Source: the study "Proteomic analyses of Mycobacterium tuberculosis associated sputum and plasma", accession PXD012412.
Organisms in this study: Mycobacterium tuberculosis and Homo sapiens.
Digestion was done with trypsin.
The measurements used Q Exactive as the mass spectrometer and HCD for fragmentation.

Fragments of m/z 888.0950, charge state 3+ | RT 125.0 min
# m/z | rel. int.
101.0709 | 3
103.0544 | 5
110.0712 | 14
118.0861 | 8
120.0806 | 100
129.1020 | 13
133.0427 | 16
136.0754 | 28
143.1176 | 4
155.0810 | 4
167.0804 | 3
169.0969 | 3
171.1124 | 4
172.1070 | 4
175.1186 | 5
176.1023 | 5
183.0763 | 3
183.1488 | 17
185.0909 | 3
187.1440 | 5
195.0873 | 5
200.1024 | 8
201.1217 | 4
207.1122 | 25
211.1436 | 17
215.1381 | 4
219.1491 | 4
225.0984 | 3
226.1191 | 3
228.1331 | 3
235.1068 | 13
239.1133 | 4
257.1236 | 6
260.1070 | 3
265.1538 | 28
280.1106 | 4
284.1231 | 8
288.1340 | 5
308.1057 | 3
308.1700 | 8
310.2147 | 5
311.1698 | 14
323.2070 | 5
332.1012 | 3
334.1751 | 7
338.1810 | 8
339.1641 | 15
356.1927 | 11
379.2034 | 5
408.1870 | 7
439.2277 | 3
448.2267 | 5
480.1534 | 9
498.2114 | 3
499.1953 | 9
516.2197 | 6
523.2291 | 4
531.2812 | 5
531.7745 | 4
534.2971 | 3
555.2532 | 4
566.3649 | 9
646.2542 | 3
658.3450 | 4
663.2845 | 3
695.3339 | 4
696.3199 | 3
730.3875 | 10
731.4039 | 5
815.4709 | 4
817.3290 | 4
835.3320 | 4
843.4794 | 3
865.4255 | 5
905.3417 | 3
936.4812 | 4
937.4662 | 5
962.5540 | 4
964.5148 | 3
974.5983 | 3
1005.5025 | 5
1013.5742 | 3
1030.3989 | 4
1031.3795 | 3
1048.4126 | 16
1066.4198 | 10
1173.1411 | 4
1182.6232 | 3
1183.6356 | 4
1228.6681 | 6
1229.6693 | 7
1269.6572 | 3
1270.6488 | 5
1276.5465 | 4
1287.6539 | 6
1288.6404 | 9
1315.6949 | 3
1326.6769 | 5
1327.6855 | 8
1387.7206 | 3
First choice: QAGVC[+57.0215]FGDSGSPLVC[+57.0215]NGLIHGIASFV (99%)
Modifications: carbamidomethylation on C5 and carbamidomethylation on C15; Formula: C116H180N32O36S2; Theoretical neutral mass: 2661.2679 Da; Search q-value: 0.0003; Protein: Neutrophil elastase (ELANE, P08246); Protein's organism: Homo sapiens; Observed mass: 2661.263 Da; Cleavage: one end was not made by the enzyme; Order taken from the database: Q1-A2, G7-D8, S9-S11, P12-L13, C15-N16, G17-L18, H20-S24
Peak labels: 101.0709 a1 | 110.0712 immonium H | 118.0861 y1 | 120.0806 immonium F | 133.0427 immonium C(cam) | 143.1176 int(GL-CO) | 167.0804 int(SP-H2O) | 171.1124 int(GL) | 172.1070 a2 | 183.0763 b2-NH3 | 183.1488 int(PL-CO) | 185.0909 int(SP) | 195.0873 int(HG) | 200.1024 b2 | 207.1122 int(SF-CO) | 211.1436 int(PL) | 228.1331 int(AGV) | 235.1068 int(SF) | 239.1133 b3-H2O | 257.1236 b3 | 260.1070 int(VC[+57.0215]) | 265.1538 y2 | 280.1106 int(C[+57.0215]F-CO) | 308.1057 int(C[+57.0215]F) | 308.1700 int(IHG) | 332.1012 int(C[+57.0215]NG) | 334.1751 y3-H2O | 338.1810 b4-H2O | 339.1641 b4-NH3 | 356.1927 b4 | 480.1534 int(C[+57.0215]FGD) | 498.2114 b5-H2O | 499.1953 b5-NH3 | 516.2197 b5 | 646.2542 b6-NH3 | 663.2845 b6 | 730.3875 y7 | 817.3290 b8-H2O | 835.3320 b8 | 843.4794 y8 | 905.3417 b9-NH3 | 1013.5742 y10 | 1048.4126 b11-H2O | 1066.4198 b11 | 1269.6572 y12-H2O | 1276.5465 b13 | 1287.6539 y12